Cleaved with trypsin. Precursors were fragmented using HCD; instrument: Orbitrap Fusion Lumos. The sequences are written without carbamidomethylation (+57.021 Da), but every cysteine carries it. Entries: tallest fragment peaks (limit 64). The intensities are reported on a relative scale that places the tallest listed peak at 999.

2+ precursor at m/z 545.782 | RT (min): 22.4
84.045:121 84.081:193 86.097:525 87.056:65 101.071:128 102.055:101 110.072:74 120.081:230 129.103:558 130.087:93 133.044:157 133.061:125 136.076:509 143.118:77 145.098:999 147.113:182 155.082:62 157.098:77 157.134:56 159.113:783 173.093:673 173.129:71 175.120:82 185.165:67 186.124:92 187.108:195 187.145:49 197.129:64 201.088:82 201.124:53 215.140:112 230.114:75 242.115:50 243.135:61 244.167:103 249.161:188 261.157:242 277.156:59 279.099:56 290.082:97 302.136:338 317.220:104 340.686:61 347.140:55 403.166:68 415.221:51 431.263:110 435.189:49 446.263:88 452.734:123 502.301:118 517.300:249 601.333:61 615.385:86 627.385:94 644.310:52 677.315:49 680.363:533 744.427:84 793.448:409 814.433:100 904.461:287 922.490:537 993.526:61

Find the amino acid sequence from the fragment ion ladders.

The precursor ion (m/z 545.782, charge 2+) has a neutral mass of 1089.549 Da.

y-ion ladder, read starting at the C-terminus, from H2O plus a proton (19.018):
y1 133.061: +114.043 = N
y2 261.157: +128.096 = K
y4 431.263: +170.106 = a gap that may be A + V, or G + L/I (this step gives no order)
y5 502.301: +71.038 = A
y6 615.385: +113.084 = L/I
y7 744.427: +129.042 = E
y8 904.461: +160.034 = C(+57.02)
Beyond the last y ion, up to the whole peptide (MH+): 186.10 = a gap that may be W, or S + V (this step gives no order)

Reading from the N-terminal end, the b series starts at a proton (1.007):
b2 187.108: +186.101 = a gap that may be S + V (this step gives no order)
b3 347.140: +160.032 = C(+57.02)

Together the steps give {186.101}CELA{170.106}KN, with each open stretch written as its mass. Mass does not tell L from I, so L stands for either.

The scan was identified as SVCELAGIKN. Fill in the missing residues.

Gap 186.101 -> SV (186.100)
Gap 170.106 -> GI (170.106)
Calculated mass 1089.549 Da; observed 1089.549 Da.

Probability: 99%
Explained peaks: 84.05 is imm. E-H2O, 84.08 is imm. K-NH3, 86.10 is imm. L/I, 87.06 is imm. N, 102.06 is imm. E, 133.04 is imm. C(cam), 133.06 is y(1), 159.11 is a(2), 187.11 is b(2), 261.16 is y(2), 347.14 is b(3), 403.17 is internal-CEL, 431.26 is y(4), 452.73 is y(8)²⁺, 502.30 is y(5), 615.39 is y(6), 744.43 is y(7), 904.46 is y(8)